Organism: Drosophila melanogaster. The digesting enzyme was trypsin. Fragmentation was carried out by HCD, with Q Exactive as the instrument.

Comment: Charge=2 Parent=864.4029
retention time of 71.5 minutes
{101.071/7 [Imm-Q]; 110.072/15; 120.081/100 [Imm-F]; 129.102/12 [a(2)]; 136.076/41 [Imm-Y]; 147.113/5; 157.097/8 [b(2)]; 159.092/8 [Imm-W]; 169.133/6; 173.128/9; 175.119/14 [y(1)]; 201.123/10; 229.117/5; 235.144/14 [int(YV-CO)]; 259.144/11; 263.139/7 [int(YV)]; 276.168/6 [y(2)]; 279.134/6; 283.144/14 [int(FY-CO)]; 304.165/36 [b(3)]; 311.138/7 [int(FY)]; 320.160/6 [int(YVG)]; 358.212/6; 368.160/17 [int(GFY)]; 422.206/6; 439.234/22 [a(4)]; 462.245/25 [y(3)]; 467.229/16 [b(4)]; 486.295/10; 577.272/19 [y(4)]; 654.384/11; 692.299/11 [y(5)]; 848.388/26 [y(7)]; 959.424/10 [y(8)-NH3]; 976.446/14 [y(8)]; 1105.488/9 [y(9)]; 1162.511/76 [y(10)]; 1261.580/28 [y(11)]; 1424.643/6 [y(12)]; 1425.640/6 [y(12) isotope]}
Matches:
1. VGFYVGEQGVDDWTR, probability 0.99
Molecular formula: C78H110N20O25
Matched intensity: 85%
Cleavages seen: 12 of 14
Precursor neutral mass: 1726.791 Da